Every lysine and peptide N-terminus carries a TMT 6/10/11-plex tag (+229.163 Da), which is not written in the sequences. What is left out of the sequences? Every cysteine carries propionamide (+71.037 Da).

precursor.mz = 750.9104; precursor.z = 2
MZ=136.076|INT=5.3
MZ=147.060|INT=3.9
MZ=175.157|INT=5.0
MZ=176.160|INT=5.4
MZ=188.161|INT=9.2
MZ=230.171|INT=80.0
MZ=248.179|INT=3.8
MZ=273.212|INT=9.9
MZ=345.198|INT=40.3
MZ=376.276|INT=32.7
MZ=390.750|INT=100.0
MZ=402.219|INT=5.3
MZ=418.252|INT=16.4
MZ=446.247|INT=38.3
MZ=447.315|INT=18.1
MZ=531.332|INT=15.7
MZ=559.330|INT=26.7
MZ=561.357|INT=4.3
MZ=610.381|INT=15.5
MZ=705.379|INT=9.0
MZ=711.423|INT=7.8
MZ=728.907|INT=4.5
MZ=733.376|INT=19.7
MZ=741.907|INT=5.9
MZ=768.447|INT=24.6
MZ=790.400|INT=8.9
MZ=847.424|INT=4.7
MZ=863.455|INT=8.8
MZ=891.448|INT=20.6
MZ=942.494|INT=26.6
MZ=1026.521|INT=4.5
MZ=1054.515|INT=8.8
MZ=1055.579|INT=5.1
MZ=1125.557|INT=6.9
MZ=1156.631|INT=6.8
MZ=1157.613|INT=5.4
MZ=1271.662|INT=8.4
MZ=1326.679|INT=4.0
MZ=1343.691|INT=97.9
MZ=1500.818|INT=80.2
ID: DTLCGTYAK
Reliability: high, 99%
Mods: only the fixed ones
Monoisotopic mass: 1499.8060 Da
Share of listed intensity explained: 66%
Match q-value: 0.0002
Protein: LHFPL tetraspan subfamily member 2 protein (Lhfpl2, Q8BGA2)
Precursor neutral mass: 1499.806 Da
Order not fixed by the main ion series: none
Peaks accounted for:
| m/z | ion |
|---|---|
| 376.276 | y1 |
| 447.315 | y2 |
| 610.381 | y3 |
| 711.423 | y4 |
| 768.447 | y5 |
| 942.494 | y6 |
| 1055.579 | y7 |
| 1156.631 | y8 |
| 345.198 | b1 |
| 446.247 | b2 |
| 559.330 | b3 |
| 733.376 | b4 |
| 790.400 | b5 |
| 891.448 | b6 |
| 1054.515 | b7 |
| 1125.557 | b8 |
| 418.252 | a2 |
| 531.332 | a3 |
| 705.379 | a4 |
| 863.455 | a6 |
| 1026.521 | a7 |
| 741.907 | precursor-H2O++ |
| 1500.818 | precursor |
| 136.076 | immonium Y |
| 230.171 | whole tag |

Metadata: The sample comes from Mus musculus. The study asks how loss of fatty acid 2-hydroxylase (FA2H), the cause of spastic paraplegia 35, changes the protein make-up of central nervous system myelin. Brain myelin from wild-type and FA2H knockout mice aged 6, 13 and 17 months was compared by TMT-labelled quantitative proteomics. Recorded for this sample: material: brain myelin; mixed conditions: wild type and FA2H knockout at 6, 13 and 17 months. The digest was prepared with trypsin. Instrument of acquisition: LTQ Orbitrap Velos. Fragments with a clear isotope pattern were recalculated as singly charged ions.